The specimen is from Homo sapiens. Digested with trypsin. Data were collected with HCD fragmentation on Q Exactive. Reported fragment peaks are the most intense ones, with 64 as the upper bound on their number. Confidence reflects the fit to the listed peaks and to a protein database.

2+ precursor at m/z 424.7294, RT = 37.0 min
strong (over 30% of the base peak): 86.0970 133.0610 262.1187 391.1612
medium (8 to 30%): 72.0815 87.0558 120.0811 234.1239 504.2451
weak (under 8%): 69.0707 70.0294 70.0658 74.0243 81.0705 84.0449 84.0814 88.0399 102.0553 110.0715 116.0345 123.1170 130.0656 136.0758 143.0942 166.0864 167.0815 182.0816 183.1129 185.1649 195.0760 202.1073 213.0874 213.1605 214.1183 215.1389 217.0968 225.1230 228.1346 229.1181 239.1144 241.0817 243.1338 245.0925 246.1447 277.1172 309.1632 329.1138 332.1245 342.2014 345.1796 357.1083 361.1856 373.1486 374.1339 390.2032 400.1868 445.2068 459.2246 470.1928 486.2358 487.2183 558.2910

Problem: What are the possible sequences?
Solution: NFELVIN
How sure: 95%
Alternative assignments: n/a

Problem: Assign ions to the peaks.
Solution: 133.0610 y1; 246.1447 y2; 262.1187 b2; 391.1612 b3; 504.2451 b4; 116.0345 y1-NH3; 228.1346 y2-H2O; 229.1181 y2-NH3; 245.0925 b2-NH3; 373.1486 b3-H2O; 374.1339 b3-NH3; 486.2358 b4-H2O; 487.2183 b4-NH3; 87.0558 a1; 234.1239 a2; 185.1649 int LV-CO; 213.1605 int LV; 215.1389 int EL-CO; 225.1230 int EL-H2O; 243.1338 int EL; 277.1172 int FE; 342.2014 int ELV; 390.2032 int FEL; 72.0815 immonium V; 84.0449 immonium E-H2O; 86.0970 immonium L/I; 102.0553 immonium E; 120.0811 immonium F

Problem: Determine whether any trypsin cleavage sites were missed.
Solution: The peptide contains none.

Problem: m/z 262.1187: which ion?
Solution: The peak at m/z 262.1187 is the ion b2, which here means the first 2 residues (NF), charge 1+.

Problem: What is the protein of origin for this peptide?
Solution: Multifunctional protein CAD (CAD, P27708), residues 1388 to 1394.

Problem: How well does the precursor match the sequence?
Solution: Taking 424.7293 as the calculated m/z, the error equals +0.3 ppm.